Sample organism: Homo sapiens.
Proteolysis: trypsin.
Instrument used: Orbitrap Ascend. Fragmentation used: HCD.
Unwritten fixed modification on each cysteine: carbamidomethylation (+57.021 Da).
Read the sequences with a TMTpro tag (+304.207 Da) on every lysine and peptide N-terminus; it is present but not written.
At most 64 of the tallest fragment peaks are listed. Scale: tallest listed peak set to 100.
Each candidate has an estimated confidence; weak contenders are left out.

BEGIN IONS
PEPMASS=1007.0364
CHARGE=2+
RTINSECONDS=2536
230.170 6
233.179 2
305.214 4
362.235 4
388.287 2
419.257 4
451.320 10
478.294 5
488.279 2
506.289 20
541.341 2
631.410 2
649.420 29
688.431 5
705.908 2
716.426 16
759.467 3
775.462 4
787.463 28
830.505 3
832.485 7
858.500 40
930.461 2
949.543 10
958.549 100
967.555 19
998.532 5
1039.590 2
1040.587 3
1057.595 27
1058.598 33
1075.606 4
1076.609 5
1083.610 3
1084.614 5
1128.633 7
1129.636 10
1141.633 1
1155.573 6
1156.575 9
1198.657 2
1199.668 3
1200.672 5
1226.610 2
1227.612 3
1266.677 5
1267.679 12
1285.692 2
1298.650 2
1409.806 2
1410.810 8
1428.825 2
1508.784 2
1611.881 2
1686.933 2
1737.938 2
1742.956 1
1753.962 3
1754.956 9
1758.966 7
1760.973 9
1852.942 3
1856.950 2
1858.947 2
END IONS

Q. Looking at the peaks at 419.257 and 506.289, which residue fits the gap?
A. Taking the difference yields 87.032, in agreement with serine (S), residue mass 87.032.

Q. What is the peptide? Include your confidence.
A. GGSPLAAPQGGS(+79.97)PTK
Assignment confidence: 0.99

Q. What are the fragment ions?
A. b7+ (858.500), y8-H3PO4+ 13C (1058.598), y3+ (649.420), b6+ (787.463), y8-H3PO4+ (1057.595), b3+ (506.289), b5+ (716.426), y1+ (451.320), y6-H3PO4+ (832.485), y9-H3PO4+ (1128.633), y8+ (1155.573), b12-H3PO4+ (1266.677), a3+ (478.294), p-NH3++ (998.532), a5+ (688.431), whole tag (305.214), b1+ (362.235), b2+ (419.257), y5-H3PO4+ (775.462), a7+ (830.505), y10-H3PO4+ (1199.668), a6+ (759.467), b9+ (1083.610), y6+ (930.461), b3-H2O+ (488.279), y12-H3PO4+ (1409.806), y3-H2O+ (631.410), y9+ (1226.610)